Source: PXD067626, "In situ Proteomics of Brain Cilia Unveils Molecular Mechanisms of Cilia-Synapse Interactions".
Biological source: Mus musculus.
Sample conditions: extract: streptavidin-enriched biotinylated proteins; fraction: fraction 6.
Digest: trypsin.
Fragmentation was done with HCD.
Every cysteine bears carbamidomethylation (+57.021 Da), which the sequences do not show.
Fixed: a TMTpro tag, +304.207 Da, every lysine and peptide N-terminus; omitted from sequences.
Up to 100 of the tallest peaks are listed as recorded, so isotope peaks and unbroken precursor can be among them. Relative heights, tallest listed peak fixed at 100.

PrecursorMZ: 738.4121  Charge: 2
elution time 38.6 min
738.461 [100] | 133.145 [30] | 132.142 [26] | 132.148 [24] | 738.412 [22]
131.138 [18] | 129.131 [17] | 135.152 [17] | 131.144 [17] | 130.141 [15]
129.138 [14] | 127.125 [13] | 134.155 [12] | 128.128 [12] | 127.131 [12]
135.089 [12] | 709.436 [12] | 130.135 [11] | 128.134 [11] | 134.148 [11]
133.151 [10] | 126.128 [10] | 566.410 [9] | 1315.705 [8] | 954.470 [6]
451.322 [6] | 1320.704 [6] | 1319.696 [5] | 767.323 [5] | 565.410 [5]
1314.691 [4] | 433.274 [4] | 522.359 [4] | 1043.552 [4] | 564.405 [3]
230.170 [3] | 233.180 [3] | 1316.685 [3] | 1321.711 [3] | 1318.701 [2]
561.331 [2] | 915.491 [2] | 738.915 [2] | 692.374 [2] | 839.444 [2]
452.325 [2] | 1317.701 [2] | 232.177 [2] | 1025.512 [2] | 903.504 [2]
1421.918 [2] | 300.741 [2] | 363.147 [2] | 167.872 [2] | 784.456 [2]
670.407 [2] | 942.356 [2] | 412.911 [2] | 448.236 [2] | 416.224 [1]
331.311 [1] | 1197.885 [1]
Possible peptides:
- QQMFDAK | 99%
PTMs: only the fixed ones
Formula: C53[13C]14H108N12[15N]4O18S
Calculated mass: 1474.8099 Da
Peptide ends: one end was not made by the enzyme
Residues the ladder does not order: none
Marked peaks: reporter = 133.145; reporter = 132.142; reporter = 132.148; precursor^2+ = 738.412; reporter = 131.138; reporter = 129.131; reporter = 135.152; reporter = 131.144; reporter = 130.141; reporter = 129.138; reporter = 127.125; reporter = 134.155; reporter = 128.128; reporter = 127.131; reporter = 130.135; reporter = 128.134; reporter = 134.148; reporter = 133.151; reporter = 126.128; b5 = 954.470; y1 = 451.322; b1 = 433.274; y2 = 522.359; y6 = 1043.552; b2 = 561.331; y5 = 915.491; precursor^2+ isotope = 738.915; b3 = 692.374; b4 = 839.444; y1 isotope = 452.325; b6 = 1025.512; y4 = 784.456